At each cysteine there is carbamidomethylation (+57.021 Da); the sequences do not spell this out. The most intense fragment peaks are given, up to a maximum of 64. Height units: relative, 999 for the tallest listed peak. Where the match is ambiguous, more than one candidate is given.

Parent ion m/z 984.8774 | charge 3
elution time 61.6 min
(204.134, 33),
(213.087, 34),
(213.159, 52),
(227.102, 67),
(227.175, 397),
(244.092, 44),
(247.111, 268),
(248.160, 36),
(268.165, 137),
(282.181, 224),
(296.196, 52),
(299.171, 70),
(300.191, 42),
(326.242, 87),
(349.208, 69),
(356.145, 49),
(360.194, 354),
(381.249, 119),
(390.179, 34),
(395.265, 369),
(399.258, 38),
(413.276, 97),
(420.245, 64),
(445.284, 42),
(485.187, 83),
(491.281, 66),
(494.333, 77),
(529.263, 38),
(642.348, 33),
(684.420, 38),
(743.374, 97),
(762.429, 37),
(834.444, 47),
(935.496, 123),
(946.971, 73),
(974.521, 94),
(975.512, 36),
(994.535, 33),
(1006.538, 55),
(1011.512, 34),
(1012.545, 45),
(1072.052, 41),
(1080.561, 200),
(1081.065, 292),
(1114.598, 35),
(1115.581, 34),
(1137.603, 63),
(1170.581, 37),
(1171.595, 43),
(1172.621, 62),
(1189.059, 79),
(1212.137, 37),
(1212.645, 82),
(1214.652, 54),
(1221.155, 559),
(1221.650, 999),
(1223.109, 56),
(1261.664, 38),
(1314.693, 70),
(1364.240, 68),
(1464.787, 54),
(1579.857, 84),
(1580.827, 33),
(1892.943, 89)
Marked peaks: {"248.160": "y2 +TK", "349.208": "y3 +T", "420.245": "y4 +A", "491.281": "y5 +A", "762.429": "y8 +ASL", "974.521": "y20++", "1080.561": "y22++ +PD", "1172.621": "y24++ +AL", "1221.155": "y25++ +P", "227.175": "b2 +II", "326.242": "b3 +V", "413.276": "b4 +S", "1072.052": "y22-NH3++", "1212.137": "y25-H2O++", "1212.645": "y25-NH3++", "395.265": "b4-H2O", "494.333": "b5-H2O", "268.165": "internal VPA", "282.181": "internal PAL", "300.191": "internal IVS", "381.249": "internal VPAL", "399.258": "internal IVSV", "1081.065": "y22++ 13C", "1221.650": "y25++ 13C"}
Proposed peptide: IIVSVPALPDSVASRPTESTGIASLAATTK
Confidence in the match: 90%
Mods: none
Chemical formula: C129H222N34O44
Precursor error: -2.6 ppm
Bond coverage: 12 of 29
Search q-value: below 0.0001
From protein: Uncharacterized protein (PHATRDRAFT_48468, B7G789)
Location: 192-221
Protein's organism: Phaeodactylum tricornutum
Neutral mass: 2951.610 Da

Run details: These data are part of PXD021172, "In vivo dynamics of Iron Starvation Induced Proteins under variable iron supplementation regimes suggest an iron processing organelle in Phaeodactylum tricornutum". Origin (species): Phaeodactylum tricornutum. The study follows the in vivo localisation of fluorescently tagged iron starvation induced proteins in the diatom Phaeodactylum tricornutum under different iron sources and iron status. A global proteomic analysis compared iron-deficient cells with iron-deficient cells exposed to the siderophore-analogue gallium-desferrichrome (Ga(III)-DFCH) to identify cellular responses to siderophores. Sample details: material: cells. Proteolytic enzyme: trypsin. The measurements were made on Q Exactive Plus.